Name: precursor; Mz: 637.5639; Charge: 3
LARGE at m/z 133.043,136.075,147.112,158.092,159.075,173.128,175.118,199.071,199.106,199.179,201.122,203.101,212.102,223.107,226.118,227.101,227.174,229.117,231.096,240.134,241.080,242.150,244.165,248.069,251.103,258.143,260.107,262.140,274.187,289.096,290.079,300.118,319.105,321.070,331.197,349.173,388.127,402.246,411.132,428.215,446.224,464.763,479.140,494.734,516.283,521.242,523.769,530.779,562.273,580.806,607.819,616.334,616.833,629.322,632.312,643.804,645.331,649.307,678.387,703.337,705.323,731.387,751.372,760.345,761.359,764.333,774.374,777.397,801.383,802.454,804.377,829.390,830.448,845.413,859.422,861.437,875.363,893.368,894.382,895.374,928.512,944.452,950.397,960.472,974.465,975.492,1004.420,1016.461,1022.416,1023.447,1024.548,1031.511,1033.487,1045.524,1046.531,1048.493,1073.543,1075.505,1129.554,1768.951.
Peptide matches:
- TGC(cam)C(cam)YSC(cam)EEDSC(cam)QVR (high)
Modified residues: carbamidomethylation on C3, carbamidomethylation on C4, carbamidomethylation on C7 and carbamidomethylation on C12
Elemental formula: C71H111N23O31S4
Precursor error: -0.0 ppm
Source protein: Mucin-5B (MUC5B, Q9HC84)
Protein positions: 5647-5661
Taxon: Homo sapiens
Precursor neutral mass: 1909.670 Da
Residues the ladder does not order: T1-G2, Y5-C7
Peaks accounted for: 133.043: imm(C(cam)) | 136.075: imm(Y) | 158.092: y1-NH3 | 159.075: b2 | 175.118: y1 | 274.187: y2 | 319.105: b3 | 402.246: y3 | 411.132: C(cam)YS internal | 479.140: b4 | 562.273: y4 | 649.307: y5 | 764.333: y6 | 875.363: y7-H2O | 893.368: y7 | 1004.420: y8-H2O | 1022.416: y8

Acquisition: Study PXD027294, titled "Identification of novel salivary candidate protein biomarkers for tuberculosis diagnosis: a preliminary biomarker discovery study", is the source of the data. Sample species: Homo sapiens. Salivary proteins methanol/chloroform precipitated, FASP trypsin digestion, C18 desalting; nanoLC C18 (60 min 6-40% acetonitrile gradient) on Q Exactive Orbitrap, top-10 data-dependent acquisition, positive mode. Peptides were generated by digestion with trypsin. The instrument was Q Exactive, and the fragmentation method was HCD.